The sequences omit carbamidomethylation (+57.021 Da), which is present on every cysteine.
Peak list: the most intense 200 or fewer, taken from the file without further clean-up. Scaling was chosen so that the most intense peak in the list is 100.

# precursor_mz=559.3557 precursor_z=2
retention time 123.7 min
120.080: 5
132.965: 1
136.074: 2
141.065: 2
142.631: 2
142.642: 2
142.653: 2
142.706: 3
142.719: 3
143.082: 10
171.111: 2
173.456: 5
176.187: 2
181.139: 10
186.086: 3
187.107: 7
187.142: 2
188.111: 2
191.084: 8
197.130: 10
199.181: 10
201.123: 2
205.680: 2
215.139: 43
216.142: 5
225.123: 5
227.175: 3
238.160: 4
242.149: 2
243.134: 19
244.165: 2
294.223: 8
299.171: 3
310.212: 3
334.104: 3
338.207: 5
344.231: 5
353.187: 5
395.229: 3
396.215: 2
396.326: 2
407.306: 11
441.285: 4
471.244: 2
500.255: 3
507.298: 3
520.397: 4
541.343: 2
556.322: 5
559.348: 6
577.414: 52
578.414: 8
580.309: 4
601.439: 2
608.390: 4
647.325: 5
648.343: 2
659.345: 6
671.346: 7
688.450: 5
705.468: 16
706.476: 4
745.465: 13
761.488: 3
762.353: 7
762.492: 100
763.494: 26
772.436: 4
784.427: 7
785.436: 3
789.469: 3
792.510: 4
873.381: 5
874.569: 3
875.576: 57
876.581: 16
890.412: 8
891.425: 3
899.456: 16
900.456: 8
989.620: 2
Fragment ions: 181.139 is y1 | 294.223 is y2 | 407.306 is y3 | 577.414 is y5 | 705.468 is y6 | 762.492 is y7 | 875.576 is y8 | 243.134 is b2 | 688.450 is y6-NH3 | 745.465 is y7-NH3 | 225.123 is b2-H2O | 338.207 is b3-H2O | 395.229 is b4-H2O | 580.309 is b6-H2O | 215.139 is a2 | 171.111 is internal LG | 186.086 is internal GQ | 199.181 is internal LL-CO | 227.175 is internal LL | 299.171 is internal LGQ | 216.142 is a2+i | 578.414 is y5+i | 706.476 is y6+i | 763.494 is y7+i | 876.581 is y8+i
Match: ELLGQGLLLR(+6) 0.99
Chemical formula: C44[13C]6H90N14O14 | Precursor mass error: +0.6 ppm | Intensity explained: 65% | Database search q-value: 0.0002 | Order not shown by the fragments: E1-L2, G6-L7

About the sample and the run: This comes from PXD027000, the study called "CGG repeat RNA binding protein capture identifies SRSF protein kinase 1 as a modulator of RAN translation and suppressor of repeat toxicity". The biological source of the sample is Homo sapiens. Sample conditions: strain: HEK293T; material: cells; extract: FLAG pull-down of PP7-tagged RNA. The proteins were cleaved with trypsin. Setup: Orbitrap Fusion, HCD.